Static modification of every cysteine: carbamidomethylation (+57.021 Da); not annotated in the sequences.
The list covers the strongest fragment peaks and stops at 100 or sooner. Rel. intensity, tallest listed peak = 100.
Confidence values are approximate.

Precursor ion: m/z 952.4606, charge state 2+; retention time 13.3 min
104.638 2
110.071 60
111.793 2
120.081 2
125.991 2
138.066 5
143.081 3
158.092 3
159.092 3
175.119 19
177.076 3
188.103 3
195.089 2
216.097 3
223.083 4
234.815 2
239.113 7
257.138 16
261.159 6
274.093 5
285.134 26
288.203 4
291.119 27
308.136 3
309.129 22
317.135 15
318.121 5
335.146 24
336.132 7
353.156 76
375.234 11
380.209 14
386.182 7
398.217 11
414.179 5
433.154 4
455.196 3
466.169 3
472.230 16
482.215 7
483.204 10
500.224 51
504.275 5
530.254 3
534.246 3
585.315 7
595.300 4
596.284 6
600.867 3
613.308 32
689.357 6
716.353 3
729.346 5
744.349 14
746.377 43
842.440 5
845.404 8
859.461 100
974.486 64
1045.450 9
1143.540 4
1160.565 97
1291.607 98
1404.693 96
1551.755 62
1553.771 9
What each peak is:
m/z 175.12: y1 +R
m/z 288.20: y2 +L
m/z 375.23: y3 +S
m/z 504.28: y4 +E
m/z 689.36: y6 +GQ
m/z 746.38: y7 +G
m/z 859.46: y8 +I
m/z 974.49: y9 +D
m/z 1160.57: y10 +W
m/z 1291.61: y11 +M
m/z 1404.69: y12 +L
m/z 1551.76: y13 +F
m/z 216.10: b2 +NT
m/z 353.16: b3 +H
m/z 500.22: b4 +F
m/z 613.31: b5 +L
m/z 744.35: b6 +M
m/z 1045.45: b8 +WD
m/z 158.09: y1-NH3
m/z 729.35: y7-NH3
m/z 842.44: y8-NH3
m/z 1143.54: y10-NH3
m/z 335.15: b3-H2O
m/z 336.13: b3-NH3
m/z 482.22: b4-H2O
m/z 595.30: b5-H2O
m/z 596.28: b5-NH3
m/z 188.10: a2
m/z 472.23: a4
m/z 585.32: a5
m/z 716.35: a6
m/z 239.11: internal TH
m/z 257.14: internal HF-CO
m/z 261.16: internal FL
m/z 285.13: internal HF
m/z 386.18: internal THF
m/z 398.22: internal HFL
m/z 433.15: internal MWD
m/z 110.07: Imm-H
m/z 120.08: Imm-F
m/z 159.09: Imm-W
Putative peptide: NTHFLMWDIGGQESLR
ID confidence: 99%
Calculated mass: 1902.9047 Da
Mass error: +1.0 ppm
Backbone bonds with an ion: 13 of 15
Residues whose order the peaks leave open: N1-T2, G11-Q12

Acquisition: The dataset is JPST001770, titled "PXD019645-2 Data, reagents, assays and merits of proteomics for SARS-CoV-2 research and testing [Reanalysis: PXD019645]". For digestion, trypsin was used. Instrument for these spectra: Orbitrap Fusion Lumos.